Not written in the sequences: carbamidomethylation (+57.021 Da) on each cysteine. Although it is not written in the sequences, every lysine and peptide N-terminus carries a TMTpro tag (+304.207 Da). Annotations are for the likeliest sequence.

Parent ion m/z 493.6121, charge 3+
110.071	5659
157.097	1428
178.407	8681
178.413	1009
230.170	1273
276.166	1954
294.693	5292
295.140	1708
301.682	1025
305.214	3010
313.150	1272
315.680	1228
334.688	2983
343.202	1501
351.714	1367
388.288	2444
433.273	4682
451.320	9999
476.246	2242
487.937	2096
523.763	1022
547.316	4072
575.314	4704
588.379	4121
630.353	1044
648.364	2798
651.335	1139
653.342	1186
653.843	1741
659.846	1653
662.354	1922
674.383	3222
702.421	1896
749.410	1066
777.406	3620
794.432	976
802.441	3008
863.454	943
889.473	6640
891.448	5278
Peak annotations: 110.071 [immonium H]; 294.693 [y2(2+)]; 305.214 [intact tag]; 343.202 [y3-NH3(2+)]; 351.714 [y3(2+)]; 433.273 [b1]; 451.320 [y1]; 487.937 [prec-NH3(3+)]; 547.316 [b2]; 588.379 [y2]; 630.353 [b3-H2O]; 648.364 [b3]; 702.421 [y3]; 749.410 [a4]; 777.406 [b4]; 863.454 [a5]; 891.448 [b5]
Candidate peptides:
1. QNTENHK - 99%
PTMs: only the fixed ones | Theoretical neutral mass: 1477.8134 Da | Precursor mass error: +0.7 ppm | Matched intensity: 52% | Protein: Rho GTPase-activating protein 18 (ARHGAP18, Q8N392) | Protein positions: 536-542 | Taxon: Homo sapiens | Residues whose order the peaks leave open: none

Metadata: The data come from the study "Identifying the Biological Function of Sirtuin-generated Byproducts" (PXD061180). The sample was sourced from Homo sapiens. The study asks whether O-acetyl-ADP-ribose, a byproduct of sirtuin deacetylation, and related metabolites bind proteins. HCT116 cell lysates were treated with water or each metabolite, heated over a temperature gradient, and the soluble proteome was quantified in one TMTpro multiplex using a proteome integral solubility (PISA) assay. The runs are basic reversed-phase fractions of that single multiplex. Recorded for this sample: strain: HCT116; material: cell lysate; extract: soluble fraction after 48-58 °C heat gradient; multiplexed treatments: water control, O-acetyl-ADP-ribose, ADP-ribose, nicotinamide, NAD, AMP (1 mM each). The digest was prepared with trypsin. Fragmentation was carried out by HCD, with Orbitrap Fusion Lumos as the instrument.